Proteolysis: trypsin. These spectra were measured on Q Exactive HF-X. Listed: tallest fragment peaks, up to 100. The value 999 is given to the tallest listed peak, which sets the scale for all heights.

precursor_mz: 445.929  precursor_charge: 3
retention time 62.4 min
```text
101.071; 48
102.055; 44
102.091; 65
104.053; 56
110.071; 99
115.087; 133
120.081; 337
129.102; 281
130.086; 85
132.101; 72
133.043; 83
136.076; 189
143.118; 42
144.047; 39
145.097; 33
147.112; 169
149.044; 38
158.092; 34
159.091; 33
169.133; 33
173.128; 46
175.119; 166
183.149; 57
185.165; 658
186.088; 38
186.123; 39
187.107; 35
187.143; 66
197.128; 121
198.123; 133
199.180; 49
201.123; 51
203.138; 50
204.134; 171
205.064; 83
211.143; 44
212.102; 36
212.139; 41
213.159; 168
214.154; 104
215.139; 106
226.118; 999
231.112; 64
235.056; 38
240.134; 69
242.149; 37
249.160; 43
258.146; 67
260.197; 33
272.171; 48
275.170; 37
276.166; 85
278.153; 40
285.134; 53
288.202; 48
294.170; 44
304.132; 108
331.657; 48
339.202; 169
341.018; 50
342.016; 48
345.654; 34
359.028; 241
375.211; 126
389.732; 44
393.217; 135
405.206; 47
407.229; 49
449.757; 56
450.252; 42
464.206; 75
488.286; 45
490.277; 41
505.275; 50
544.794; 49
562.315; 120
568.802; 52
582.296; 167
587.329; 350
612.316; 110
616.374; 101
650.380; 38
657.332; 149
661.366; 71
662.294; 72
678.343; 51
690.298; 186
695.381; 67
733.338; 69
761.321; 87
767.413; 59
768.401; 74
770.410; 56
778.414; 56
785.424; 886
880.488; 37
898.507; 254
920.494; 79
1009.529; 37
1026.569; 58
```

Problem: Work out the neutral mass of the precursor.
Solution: Neutral mass = 3 × (m/z − 1.00728) = 1334.765 Da.

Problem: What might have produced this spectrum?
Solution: VLPQIPVRNDGK, probability 0.99

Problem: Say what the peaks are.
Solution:
  785.424 y7
  185.165 a2
  129.102 y1-H2O
  898.507 y8
  204.134 y2
  147.112 y1
  339.202 int LPQ
  213.159 b2
  582.296 int PVRND
  393.217 y7^2
  375.211 y10^3
  562.315 y10^2
  130.086 y1-NH3
  768.401 y7-NH3
  767.413 y7-H2O
  1026.569 y9
  449.757 y8^2
  505.275 y9-NH3^2
  101.071 imm. Q
  186.123 y2-H2O
  187.107 y2-NH3